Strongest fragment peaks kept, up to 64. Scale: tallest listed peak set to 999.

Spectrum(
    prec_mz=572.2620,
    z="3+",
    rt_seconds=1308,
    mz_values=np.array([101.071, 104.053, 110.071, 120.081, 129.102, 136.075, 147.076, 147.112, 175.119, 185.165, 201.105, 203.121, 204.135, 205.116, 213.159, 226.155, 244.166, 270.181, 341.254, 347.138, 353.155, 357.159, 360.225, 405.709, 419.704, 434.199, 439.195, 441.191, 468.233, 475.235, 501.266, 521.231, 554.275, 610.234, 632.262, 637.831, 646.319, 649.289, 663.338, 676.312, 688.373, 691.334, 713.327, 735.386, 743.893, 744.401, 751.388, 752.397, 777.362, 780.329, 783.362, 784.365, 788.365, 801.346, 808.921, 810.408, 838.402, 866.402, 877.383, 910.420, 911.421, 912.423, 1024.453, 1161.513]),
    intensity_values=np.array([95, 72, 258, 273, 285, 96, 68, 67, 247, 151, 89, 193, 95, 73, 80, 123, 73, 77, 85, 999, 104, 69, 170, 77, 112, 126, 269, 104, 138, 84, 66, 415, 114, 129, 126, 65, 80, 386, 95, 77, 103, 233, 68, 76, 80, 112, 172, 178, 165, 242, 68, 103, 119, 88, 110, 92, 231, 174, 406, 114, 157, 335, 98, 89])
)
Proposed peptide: LCSHIHFPMQSGSDR
Match probability: 90%
Lower-ranked matches: -
Molecular formula: C72H111N23O22S2
Calculated monoisotopic mass: 1713.7715 Da
Precursor error: -4.3 ppm
Intensity explained: 55%
Bonds covered: 11 of 14
Source protein: tRNA-2-methylthio-N(6)-dimethylallyladenosine synthase (miaB, B2UQE7)
Location: 272-286
Species: Akkermansia muciniphila
Order taken from the database: C2-H4, G12-S13
Labelled peaks: 101.071 = immonium Q | 104.053 = immonium M | 110.071 = immonium H | 120.081 = immonium F | 175.119 = y1 | 347.138 = internal MQS | 357.159 = internal PMQ | 419.704 = b7++ | 434.199 = y4 | 439.195 = y8++ | 441.191 = b4 | 468.233 = b8++ | 521.231 = y5 | 554.275 = b5 | 632.262 = y6-NH3 | 649.289 = y6 | 663.338 = a6 | 691.334 = b6 | 713.327 = b13++ | 780.329 = y7 | 801.346 = y14++ | 810.408 = a7 | 838.402 = b7 | 877.383 = y8 | 1024.453 = y9 | 1161.513 = y10

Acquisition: The sample was prepared from Akkermansia muciniphila ATCC BAA-835. Sample details: strain: MucT (ATCC BAA-835); material: cells; medium: basal medium; treatment: vehicle control; time: 21 h. Proteins were digested with trypsin. Tandem mass spectra were obtained on Orbitrap Exploris 480 by means of HCD fragmentation.